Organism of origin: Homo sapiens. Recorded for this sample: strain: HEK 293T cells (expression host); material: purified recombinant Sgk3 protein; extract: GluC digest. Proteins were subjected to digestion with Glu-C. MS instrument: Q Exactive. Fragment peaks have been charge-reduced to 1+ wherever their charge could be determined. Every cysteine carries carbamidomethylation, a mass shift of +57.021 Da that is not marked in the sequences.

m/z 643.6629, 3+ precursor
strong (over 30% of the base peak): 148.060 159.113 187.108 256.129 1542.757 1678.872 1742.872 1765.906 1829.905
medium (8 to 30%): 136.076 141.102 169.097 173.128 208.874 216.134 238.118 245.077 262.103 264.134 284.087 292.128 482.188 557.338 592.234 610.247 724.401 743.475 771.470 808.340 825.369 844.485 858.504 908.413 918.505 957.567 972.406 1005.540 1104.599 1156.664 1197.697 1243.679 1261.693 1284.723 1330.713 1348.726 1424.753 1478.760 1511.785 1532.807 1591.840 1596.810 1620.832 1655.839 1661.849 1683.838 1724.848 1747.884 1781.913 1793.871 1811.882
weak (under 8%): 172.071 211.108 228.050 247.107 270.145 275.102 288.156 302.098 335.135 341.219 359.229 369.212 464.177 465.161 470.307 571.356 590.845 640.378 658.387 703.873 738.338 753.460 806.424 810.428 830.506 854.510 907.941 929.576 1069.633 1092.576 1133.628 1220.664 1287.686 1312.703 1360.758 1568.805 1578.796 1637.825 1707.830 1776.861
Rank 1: VSSLLRTSIM(ox)SKQYGNE (confidence 99%)
Elemental formula: C81H137N23O29S | Calculated monoisotopic mass: 1927.9673 Da | Matched intensity: 64% | Backbone bonds with an ion: 12 of 16 | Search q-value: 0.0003 | Source protein: T-complex protein 1 subunit theta (CCT8, P50990) | Position in protein: 160-176 | Order not shown by the fragments: L5-S8, Y14-G15
Peak annotations:
* 148.06 = y1
* 262.10 = y2
* 482.19 = y4
* 610.25 = y5
* 738.34 = y6
* 825.37 = y7
* 972.41 = y8
* 1542.76 = y13
* 1655.84 = y14
* 1742.87 = y15
* 1829.91 = y16
* 187.11 = b2
* 844.49 = b8
* 957.57 = b9
* 1104.60 = b10
* 724.40 = b13(2+)
* 1781.91 = b16
* 245.08 = y2-NH3
* 302.10 = y3-NH3
* 464.18 = y4-H2O
* 465.16 = y4-NH3
* 592.23 = y5-H2O
* 808.34 = y7-NH3
* 908.41 = y8-CH4SO
* 1478.76 = y13-CH4SO
* 1591.84 = y14-CH4SO
* 1637.83 = y14-H2O
* 1678.87 = y15-CH4SO
* 1724.85 = y15-H2O
* 1765.91 = y16-CH4SO
* 1811.88 = y16-H2O
* 169.10 = b2-H2O
* 256.13 = b3-H2O
* 369.21 = b4-H2O
* 159.11 = a2
* 929.58 = a9
* 172.07 = int(GN)
* 216.13 = int(SK)
* 264.13 = int(QY-CO)
* 270.15 = int(SSL-H2O)
* 288.16 = int(SSL)
* 292.13 = int(QY)
* 335.14 = int(YGN)
* 470.31 = int(SLLR)
* 136.08 = immonium Y